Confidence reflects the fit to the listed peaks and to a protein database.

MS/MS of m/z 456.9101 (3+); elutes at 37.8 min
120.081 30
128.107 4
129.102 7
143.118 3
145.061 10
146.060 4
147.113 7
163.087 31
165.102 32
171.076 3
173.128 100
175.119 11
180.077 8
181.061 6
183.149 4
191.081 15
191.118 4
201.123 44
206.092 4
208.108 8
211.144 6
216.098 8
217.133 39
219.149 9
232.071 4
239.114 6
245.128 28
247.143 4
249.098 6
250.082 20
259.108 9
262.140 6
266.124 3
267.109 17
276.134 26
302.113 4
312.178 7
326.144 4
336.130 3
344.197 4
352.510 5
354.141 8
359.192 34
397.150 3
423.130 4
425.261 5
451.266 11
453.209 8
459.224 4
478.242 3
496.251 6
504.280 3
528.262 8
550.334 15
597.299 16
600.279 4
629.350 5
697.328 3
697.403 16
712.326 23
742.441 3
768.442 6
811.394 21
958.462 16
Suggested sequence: TVLPFVN(deam)THPDK
Reliability: 99%
Close rivals: none in contention
Chemical formula: C63H97N15O19; Precursor error: -0.0 ppm; Bond coverage: 10 of 11; Organism: Homo sapiens; Observed mass: 1367.708 Da; Residues whose order the peaks leave open: T1-V2
Peaks accounted for:
* 147.113 = y1
* 262.140 = y2
* 359.192 = y3
* 496.251 = y4
* 597.299 = y5
* 712.326 = y6
* 811.394 = y7
* 958.462 = y8
* 528.262 = y9++
* 352.510 = y9+++
* 201.123 = b2
* 129.102 = y1-H2O
* 478.242 = y4-H2O
* 173.128 = a2
* 183.149 = int(LP-CO)
* 211.144 = int(LP)
* 217.133 = int(PF-CO)
* 219.149 = int(FV-CO)
* 239.114 = int(TH)
* 245.128 = int(PF)
* 247.143 = int(FV)
* 336.130 = int(N(deam)TH-H2O)
* 344.197 = int(PFV)
* 354.141 = int(N(deam)TH)
* 453.209 = int(VN(deam)TH)
* 459.224 = int(PFVN(deam))
* 697.328 = int(PFVN(deam)TH)
* 120.081 = immonium F

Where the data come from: This one is from Homo sapiens. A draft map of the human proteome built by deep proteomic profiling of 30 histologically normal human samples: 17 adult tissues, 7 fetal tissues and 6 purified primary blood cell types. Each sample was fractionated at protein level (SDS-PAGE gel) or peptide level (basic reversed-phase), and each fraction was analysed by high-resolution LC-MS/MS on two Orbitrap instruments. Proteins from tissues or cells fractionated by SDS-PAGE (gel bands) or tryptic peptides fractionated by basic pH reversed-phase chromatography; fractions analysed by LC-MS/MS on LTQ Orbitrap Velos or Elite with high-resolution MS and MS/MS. Recorded for this sample: clinical group: histologically normal; time: adult; material: monocytes; extract: basic reversed-phase peptide fractionation; method: basic reversed-phase fractionation, LTQ Orbitrap Elite; fraction: 27. Protease for the digest: trypsin. Fragmentation type: HCD.